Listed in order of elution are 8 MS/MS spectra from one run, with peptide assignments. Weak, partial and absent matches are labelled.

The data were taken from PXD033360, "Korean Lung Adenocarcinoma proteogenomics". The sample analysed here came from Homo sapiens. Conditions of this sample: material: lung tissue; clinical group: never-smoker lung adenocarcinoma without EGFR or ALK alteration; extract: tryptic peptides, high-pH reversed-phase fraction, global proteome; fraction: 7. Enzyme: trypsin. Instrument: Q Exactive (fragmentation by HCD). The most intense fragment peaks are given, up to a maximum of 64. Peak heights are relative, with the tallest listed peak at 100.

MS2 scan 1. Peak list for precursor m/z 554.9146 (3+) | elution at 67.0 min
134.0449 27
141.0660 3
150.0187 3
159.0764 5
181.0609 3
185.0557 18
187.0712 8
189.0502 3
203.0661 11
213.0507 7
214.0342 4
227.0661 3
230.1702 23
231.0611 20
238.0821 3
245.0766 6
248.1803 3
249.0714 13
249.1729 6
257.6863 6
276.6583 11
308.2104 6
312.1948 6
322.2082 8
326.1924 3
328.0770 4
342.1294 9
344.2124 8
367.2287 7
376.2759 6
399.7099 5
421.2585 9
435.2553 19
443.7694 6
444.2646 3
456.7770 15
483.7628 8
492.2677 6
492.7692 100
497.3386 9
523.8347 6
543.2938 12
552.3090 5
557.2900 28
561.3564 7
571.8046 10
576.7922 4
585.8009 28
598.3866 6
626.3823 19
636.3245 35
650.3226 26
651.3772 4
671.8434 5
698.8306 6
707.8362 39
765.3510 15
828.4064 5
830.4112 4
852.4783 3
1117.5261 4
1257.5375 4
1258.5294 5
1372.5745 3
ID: (+229.16)-KREPEDEGEDDD
Estimated probability: 98%
Marked peaks: 134.04 is y1, 159.08 is EG-CO internal, 187.07 is EG internal, 227.07 is ED-H2O internal, 230.17 is cleaved tag, 231.06 is y2-H2O, 245.08 is ED internal, 249.07 is y2, 249.17 is b2-NH3^2+, 257.69 is b2^2+, 322.21 is b3^2+, 342.13 is PED internal, 435.26 is b5^2+, 483.76 is b6-H2O^2+, 492.77 is b6^2+, 497.34 is b2-NH3, 557.29 is b7^2+, 576.79 is b8-H2O^2+, 585.80 is b8^2+, 626.38 is b3-NH3, 650.32 is b9^2+, 698.83 is b10-H2O^2+, 707.84 is b10^2+, 765.35 is b11^2+, 852.48 is b5-NH3

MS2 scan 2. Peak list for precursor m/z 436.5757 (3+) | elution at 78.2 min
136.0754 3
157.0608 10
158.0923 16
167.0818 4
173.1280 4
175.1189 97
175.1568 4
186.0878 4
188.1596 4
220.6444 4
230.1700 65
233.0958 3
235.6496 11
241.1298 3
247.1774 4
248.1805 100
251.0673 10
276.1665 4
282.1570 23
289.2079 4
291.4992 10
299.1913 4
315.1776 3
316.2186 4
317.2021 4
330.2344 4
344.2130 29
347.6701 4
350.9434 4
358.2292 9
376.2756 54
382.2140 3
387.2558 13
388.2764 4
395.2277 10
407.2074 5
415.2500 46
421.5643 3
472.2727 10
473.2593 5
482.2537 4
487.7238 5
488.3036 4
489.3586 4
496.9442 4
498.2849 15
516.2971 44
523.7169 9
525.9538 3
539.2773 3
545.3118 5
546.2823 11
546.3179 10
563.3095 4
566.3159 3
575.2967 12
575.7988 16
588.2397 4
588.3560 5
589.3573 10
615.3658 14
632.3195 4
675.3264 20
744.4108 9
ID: (+229.16)-NATVEMTRR with an M+1 precursor
Estimated probability: 99%
Marked peaks: 158.09 is y1-NH3, 175.12 is y1, 230.17 is cleaved tag, 233.10 is MT internal, 282.16 is y4^2+, 316.22 is a1, 344.21 is b1, 387.26 is a2, 415.25 is b2, 482.25 is y8^2+, 488.30 is a3, 498.28 is b3-H2O, 516.30 is b3, 546.28 is y4-NH3, 563.31 is y4, 615.37 is b4, 675.33 is y5-NH3, 744.41 is b5

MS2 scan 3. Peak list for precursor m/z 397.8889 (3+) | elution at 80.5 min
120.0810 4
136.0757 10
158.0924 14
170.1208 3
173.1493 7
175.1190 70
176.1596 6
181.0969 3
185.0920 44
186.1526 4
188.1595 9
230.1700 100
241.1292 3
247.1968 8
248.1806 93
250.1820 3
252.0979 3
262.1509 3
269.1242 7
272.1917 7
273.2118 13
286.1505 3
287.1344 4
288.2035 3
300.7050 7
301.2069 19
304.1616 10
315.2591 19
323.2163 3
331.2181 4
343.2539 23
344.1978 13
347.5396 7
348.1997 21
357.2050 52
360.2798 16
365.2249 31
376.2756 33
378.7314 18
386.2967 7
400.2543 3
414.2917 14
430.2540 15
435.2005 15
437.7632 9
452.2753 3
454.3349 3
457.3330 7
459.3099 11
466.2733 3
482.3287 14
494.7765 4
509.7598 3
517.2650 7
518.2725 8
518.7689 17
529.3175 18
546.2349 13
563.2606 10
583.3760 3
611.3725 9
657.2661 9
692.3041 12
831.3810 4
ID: (+229.16)-LREQMER with an M+1 precursor
Estimated probability: 99%
Marked peaks: 158.09 is y1-NH3, 175.12 is y1, 230.17 is cleaved tag, 250.18 is b2^2+, 286.15 is y2-H2O, 287.13 is y2-NH3, 304.16 is y2, 315.26 is a1, 343.25 is b1, 378.73 is b4^2+, 435.20 is y3, 482.33 is b2-NH3, 546.23 is y4-NH3, 563.26 is y4, 611.37 is b3-NH3, 692.30 is y5, 831.38 is y6-NH3

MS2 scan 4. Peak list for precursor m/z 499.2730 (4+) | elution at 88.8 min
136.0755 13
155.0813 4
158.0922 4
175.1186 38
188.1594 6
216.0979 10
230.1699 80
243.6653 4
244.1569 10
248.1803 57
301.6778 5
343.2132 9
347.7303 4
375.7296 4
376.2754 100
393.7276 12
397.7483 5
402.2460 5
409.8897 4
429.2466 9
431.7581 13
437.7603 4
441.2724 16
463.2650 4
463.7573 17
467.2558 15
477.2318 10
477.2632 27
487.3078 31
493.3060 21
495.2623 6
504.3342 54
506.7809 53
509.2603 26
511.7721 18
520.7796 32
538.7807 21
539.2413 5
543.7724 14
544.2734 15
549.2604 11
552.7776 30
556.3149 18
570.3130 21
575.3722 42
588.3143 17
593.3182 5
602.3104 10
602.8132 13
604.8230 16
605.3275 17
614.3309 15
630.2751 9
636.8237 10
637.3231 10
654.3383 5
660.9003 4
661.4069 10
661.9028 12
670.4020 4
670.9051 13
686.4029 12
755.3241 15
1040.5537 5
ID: (+229.16)-MRP(+15.99)GVAC(+57.02)SVSQAQK(+229.16) with an M+1 precursor
Estimated probability: 60%
Other possibilities: (+229.16)-M(+15.99)RPGVAC(+57.02)SVSQAQK(+229.16) with an M+1 precursor - 40%
The fragments leave the site open.
Marked peaks for the first candidate: 230.17 is cleaved tag, 244.16 is y2-NH3^2+, 376.28 is y1, 393.73 is b5^2+, 429.25 is b6^2+, 487.31 is y2-NH3, 504.33 is y2, 509.26 is b7^2+, 543.77 is b8-H2O^2+, 544.27 is b8-H2O^2+ 13C, 552.78 is b8^2+, 575.37 is y3, 602.31 is b9^2+, 602.81 is b9^2+ 13C, 636.82 is b10-H2O^2+, 637.32 is b10-H2O^2+ 13C, 686.40 is y4-NH3

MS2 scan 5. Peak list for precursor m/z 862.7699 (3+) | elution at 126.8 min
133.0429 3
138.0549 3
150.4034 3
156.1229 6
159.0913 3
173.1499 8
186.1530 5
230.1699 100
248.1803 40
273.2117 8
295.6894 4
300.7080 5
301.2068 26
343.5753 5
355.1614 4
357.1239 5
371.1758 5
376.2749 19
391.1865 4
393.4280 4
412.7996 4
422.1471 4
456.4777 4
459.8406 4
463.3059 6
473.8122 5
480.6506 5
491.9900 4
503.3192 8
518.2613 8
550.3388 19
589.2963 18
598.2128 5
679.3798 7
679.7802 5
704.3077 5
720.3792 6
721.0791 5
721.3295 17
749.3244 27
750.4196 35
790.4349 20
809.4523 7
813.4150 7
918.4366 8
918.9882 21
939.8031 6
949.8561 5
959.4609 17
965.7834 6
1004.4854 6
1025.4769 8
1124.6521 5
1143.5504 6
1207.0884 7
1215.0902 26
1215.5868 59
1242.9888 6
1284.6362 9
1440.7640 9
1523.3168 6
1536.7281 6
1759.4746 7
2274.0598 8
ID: (+229.16)-AC(+57.02)GAC(+57.02)PLWGK(+229.16)C(+57.02)DAESSK(+229.16) with an M+2 precursor
Estimated probability: 99%
Marked peaks: 133.04 is imm(C(cam)), 159.09 is imm(W), 230.17 is cleaved tag, 273.21 is a1, 301.21 is b1, 371.18 is C(+57.02)PL internal, 376.27 is y1, 463.31 is y2, 518.26 is b3, 550.34 is y3, 589.30 is b4, 679.38 is y4, 720.38 is y9^2+, 721.33 is a5, 749.32 is b5, 750.42 is y5, 813.42 is y10^2+, 959.46 is b7, 1025.48 is y7

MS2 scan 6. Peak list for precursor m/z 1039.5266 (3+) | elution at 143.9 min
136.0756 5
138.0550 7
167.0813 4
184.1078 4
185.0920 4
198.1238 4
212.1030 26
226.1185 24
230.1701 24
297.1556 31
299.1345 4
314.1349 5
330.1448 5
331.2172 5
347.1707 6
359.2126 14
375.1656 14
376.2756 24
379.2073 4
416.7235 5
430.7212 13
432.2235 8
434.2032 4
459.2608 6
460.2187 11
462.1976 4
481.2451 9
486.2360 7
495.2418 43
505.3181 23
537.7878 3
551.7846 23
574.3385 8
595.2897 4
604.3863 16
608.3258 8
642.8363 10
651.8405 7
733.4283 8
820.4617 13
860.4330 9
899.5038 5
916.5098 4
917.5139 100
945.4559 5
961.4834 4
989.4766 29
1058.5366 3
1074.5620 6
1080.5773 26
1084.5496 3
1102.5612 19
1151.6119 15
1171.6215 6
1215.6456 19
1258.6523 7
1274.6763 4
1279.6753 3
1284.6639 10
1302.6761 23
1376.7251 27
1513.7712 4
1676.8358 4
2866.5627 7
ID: (+229.16)-EPTM(+15.99)YGEILSPNYPQAYPSEVEK(+229.16)
Estimated probability: 90%
Other possibilities: (+229.16)-EP(+15.99)TMYGEILSPNYPQAYPSEVEK(+229.16) - 5%
The fragments leave the site open.
Marked peaks for the first candidate: 136.08 is imm(Y), 230.17 is cleaved tag, 297.16 is PQA internal, 299.13 is SPN internal, 314.13 is PSE internal, 331.22 is a1, 359.21 is b1, 375.17 is PNY internal, 376.28 is y1, 459.26 is y6^2+, 460.22 is YPQA internal, 462.20 is SPNY internal, 505.32 is y2, 604.39 is y3, 733.43 is y4, 820.46 is y5, 860.43 is b6-CH4SO, 899.50 is y6-H2O, 917.51 is y6, 989.48 is b7-CH4SO, 1080.58 is y7, 1102.56 is b8-CH4SO, 1151.61 is y8, 1215.65 is b9-CH4SO, 1279.68 is y9, 1302.68 is b10-CH4SO, 1376.73 is y10, 1513.77 is b12-CH4SO, 1676.84 is b13-CH4SO

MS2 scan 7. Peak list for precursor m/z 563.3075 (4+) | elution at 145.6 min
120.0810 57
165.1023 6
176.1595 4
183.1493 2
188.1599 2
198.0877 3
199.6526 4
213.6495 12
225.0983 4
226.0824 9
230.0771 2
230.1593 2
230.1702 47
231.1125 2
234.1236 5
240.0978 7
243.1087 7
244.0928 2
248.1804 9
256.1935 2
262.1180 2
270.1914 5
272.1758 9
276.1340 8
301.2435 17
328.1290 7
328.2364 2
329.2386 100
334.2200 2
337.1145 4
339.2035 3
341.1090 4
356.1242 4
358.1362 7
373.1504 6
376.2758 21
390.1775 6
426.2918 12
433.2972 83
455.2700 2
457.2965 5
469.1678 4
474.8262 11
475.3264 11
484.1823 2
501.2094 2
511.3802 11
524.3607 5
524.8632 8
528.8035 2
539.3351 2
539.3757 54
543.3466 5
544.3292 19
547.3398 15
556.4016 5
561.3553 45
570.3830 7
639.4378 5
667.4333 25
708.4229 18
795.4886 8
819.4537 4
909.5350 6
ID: (+229.16)-VPLQQNFQDNQFQGK(+229.16) with an M+1 precursor
Estimated probability: 98%
Marked peaks: 120.08 is imm(F), 230.08 is DN internal, 230.17 is cleaved tag, 234.12 is NF-CO internal, 243.11 is QN internal, 244.09 is QD internal, 262.12 is NF internal, 276.13 is FQ internal, 301.24 is a1, 329.24 is b1, 339.20 is PLQ internal, 358.14 is QDN internal, 376.28 is y1, 390.18 is QNF internal, 426.29 is b2, 433.30 is y2, 511.38 is a3, 539.38 is b3, 543.35 is y3-H2O, 544.33 is y3-NH3, 561.36 is y3, 639.44 is a4, 667.43 is b4, 708.42 is y4, 795.49 is b5, 819.45 is y5-NH3, 909.54 is b6

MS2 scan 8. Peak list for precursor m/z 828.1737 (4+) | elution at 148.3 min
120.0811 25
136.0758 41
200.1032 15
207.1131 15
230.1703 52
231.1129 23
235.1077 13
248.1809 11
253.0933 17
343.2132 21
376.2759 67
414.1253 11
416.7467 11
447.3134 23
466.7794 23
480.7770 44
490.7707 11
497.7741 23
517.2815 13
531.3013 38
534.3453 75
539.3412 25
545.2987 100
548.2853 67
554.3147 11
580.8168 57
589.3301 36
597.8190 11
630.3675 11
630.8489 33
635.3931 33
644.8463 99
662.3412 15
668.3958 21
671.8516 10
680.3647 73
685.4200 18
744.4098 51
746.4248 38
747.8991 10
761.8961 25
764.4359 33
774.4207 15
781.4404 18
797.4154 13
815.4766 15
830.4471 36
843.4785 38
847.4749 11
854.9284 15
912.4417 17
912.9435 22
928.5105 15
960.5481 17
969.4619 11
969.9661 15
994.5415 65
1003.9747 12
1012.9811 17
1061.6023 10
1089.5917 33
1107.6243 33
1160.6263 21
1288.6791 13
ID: (+229.16)-RAVEFQEAQAYADDNSLLFM(+15.99)ETSAK(+229.16) with an M+1 precursor
Estimated probability: 90%
Marked peaks: 120.08 is imm(F), 136.08 is imm(Y), 200.10 is AQ internal, 207.11 is AY-CO internal, 230.17 is cleaved tag, 235.11 is AY internal, 343.21 is b4^2+, 376.28 is y1, 416.75 is b5^2+, 447.31 is y2, 480.78 is b6^2+, 534.35 is y3, 545.30 is b7^2+, 580.82 is b8^2+, 635.39 is y4, 644.85 is b9^2+, 668.40 is b4-NH3, 671.85 is b10-NH3^2+, 680.36 is b10^2+, 685.42 is b4, 746.42 is y5-H2O, 761.90 is b11^2+, 764.44 is y5, 797.42 is b12^2+, 847.47 is y6-CH4SO, 854.93 is b13^2+, 912.44 is b14^2+, 912.94 is b14^2+ 13C, 960.55 is b6, 969.46 is b15^2+, 969.97 is b15^2+ 13C, 994.54 is y7-CH4SO, 1003.97 is b16-H2O^2+, 1012.98 is b16^2+, 1089.59 is b7, 1107.62 is y8-CH4SO, 1160.63 is b8, 1288.68 is b9